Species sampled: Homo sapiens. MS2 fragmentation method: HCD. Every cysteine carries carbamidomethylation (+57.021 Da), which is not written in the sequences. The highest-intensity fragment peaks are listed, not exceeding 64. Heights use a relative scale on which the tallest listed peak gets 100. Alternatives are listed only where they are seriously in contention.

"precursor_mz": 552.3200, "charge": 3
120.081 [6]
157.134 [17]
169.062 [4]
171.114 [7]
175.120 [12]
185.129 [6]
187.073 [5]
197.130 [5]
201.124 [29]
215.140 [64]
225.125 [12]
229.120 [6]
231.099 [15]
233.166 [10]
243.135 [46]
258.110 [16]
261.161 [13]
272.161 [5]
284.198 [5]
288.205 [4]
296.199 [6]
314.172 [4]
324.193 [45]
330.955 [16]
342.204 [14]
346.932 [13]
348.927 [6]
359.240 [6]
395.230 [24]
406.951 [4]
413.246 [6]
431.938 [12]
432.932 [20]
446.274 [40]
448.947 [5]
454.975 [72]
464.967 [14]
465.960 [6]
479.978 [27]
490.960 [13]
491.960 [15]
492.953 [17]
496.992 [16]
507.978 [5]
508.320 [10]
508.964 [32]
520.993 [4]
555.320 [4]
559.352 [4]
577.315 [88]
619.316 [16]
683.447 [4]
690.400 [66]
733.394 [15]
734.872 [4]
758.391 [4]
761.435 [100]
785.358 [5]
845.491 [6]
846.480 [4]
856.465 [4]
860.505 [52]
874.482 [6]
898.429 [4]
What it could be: {"(+42.01)-VSVPKELVALMSAIR": 0.90}
Modified residues: acetylation on the N-terminus; Molecular formula: C74H131N19O21S; Precursor mass error: -6.4 ppm; Bonds covered: 9 of 14; Observed mass: 1653.938 Da
Matched peaks: y1 = 175.120 | a2 = 201.124 | b2 = 229.120 | internal-SAI = 272.161 | internal-LVA = 284.198 | y2 = 288.205 | internal-ELV-H2O = 324.193 | internal-ELV = 342.204 | y3 = 359.240 | y4 = 446.274 | y5 = 577.315 | y6 = 690.400 | y7 = 761.435 | y8 = 860.505